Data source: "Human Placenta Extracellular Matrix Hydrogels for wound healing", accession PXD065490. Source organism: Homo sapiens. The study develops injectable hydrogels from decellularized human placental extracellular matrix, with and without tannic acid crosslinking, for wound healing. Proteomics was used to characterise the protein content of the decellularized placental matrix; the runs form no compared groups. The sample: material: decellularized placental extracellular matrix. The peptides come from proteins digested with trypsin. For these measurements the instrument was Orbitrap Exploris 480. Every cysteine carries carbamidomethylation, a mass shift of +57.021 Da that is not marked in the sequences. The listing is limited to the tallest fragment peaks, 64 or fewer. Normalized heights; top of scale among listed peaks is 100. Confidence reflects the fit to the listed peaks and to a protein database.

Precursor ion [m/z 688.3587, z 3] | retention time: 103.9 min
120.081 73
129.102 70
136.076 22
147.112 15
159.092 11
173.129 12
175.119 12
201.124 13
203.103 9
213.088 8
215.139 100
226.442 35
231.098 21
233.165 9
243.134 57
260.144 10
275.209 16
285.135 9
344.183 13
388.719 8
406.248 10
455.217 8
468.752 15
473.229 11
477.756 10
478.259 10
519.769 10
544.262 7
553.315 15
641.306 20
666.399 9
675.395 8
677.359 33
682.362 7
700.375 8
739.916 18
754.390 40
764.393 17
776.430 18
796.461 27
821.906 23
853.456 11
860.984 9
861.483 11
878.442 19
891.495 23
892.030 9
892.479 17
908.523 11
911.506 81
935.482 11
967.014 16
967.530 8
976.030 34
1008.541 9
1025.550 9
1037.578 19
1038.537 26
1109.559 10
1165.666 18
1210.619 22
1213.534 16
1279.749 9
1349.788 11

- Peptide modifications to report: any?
  Nope.

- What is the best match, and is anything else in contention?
  HFLENLVTAFDVGSEKTR (0.99)

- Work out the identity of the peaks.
  Imm-F (120.081) | y1 (175.119) | b2 (285.135) | y7++ (388.719) | b8-H2O++ (468.752) | b8++ (477.756) | b8++ isotope (478.259) | y9++ (519.769) | b5 (641.306) | y6 (677.359) | parent-H2O+++ (682.362) | b6 (754.390) | y7 (776.430) | b15-NH3++ (821.906) | b7 (853.456) | b9 (1025.550) | y9 (1038.537) | y10 (1109.559) | y11 (1210.619)

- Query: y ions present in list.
  y1, y6, y7, y9, y10 and y11.

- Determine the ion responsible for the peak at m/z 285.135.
  m/z 285.135 corresponds to b2, i.e. the first 2 residues (HF), charge 1+.